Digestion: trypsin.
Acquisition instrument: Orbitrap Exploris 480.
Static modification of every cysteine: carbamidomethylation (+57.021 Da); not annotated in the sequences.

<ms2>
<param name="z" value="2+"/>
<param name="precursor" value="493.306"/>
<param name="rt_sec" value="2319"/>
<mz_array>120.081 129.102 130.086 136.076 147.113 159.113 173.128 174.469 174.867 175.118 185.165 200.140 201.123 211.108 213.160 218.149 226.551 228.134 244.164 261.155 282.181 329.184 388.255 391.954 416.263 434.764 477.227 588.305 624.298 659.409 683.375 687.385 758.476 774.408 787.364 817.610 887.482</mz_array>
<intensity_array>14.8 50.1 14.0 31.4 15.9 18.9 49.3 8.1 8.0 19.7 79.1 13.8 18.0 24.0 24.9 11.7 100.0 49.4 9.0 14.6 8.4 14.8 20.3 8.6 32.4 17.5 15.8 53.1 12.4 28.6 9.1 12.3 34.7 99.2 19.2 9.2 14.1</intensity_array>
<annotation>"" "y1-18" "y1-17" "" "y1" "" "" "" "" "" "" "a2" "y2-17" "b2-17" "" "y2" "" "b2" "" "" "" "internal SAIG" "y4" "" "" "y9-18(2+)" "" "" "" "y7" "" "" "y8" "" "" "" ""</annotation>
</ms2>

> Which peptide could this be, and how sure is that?
VQVSAIGIAK
Certainty: 0.99
Likely also present: SLYFTDGGK (2+), giving 261.155: y3; 477.227: y5; 624.298: y6; 787.364: y7